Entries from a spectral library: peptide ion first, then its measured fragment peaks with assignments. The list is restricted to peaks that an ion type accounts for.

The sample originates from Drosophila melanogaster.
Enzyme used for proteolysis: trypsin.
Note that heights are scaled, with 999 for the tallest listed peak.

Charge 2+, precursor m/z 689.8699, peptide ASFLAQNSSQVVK
120.081 999 "immonium F";
129.102 170 "y1-H2O";
130.087 88 "y1-NH3";
131.082 51 "a2";
147.113 249 "y1";
185.129 66 "int. LA";
200.103 62 "int. AQ";
233.165 155 "int. FL-CO";
246.182 150 "y2";
261.161 73 "int. FL";
288.136 901 "b3-H2O";
306.145 251 "b3";
348.195 70 "int. SFL";
419.229 126 "b4";
560.340 170 "y5";
647.377 150 "y6";
761.422 312 "y7";
872.452 206 "y8-NH3";
889.478 279 "y8";
943.496 118 "y9-NH3";
960.514 808 "y9";
1073.599 176 "y10"
ID confidence: 99%

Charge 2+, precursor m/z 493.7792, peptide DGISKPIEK
129.102 485 "y1-H2O";
130.087 223 "y1-NH3";
145.061 64 "a2";
147.113 390 "y1";
173.056 101 "b2";
258.143 153 "a3";
276.157 160 "y2";
286.142 96 "b3";
351.215 89 "y6(2+)";
355.163 61 "b4-H2O";
389.239 46 "y3";
407.757 86 "y7(2+)";
436.269 206 "y8(2+)";
468.285 95 "y4-H2O";
484.775 113 "precursor-H2O(2+)";
486.295 824 "y4";
598.323 56 "b6";
614.389 162 "y5";
683.409 122 "y6-H2O";
701.421 999 "y6";
814.498 59 "y7";
840.447 52 "b8"
ID confidence: 99%

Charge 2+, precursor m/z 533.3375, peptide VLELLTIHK
110.071 773 "immonium H";
129.102 999 "y1-H2O";
130.087 226 "y1-NH3";
147.113 500 "y1";
185.165 845 "a2";
213.161 572 "b2";
284.173 459 "y2";
342.205 245 "b3";
397.253 204 "y3";
724.475 215 "y6";
853.516 652 "y7"
ID confidence: 99%

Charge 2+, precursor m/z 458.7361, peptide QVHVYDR
110.071 492 "immonium H";
112.087 81 "immonium R-NH3";
136.076 190 "immonium Y";
158.093 197 "y1-NH3";
175.119 999 "y1";
200.140 209 "a2";
210.125 98 "b2-H2O";
228.135 183 "b2";
290.148 130 "y2";
345.173 305 "y5(2+)";
347.188 110 "b3-H2O";
348.167 136 "b3-NH3";
453.213 242 "y3";
552.280 493 "y4";
689.339 461 "y5"
ID confidence: 98%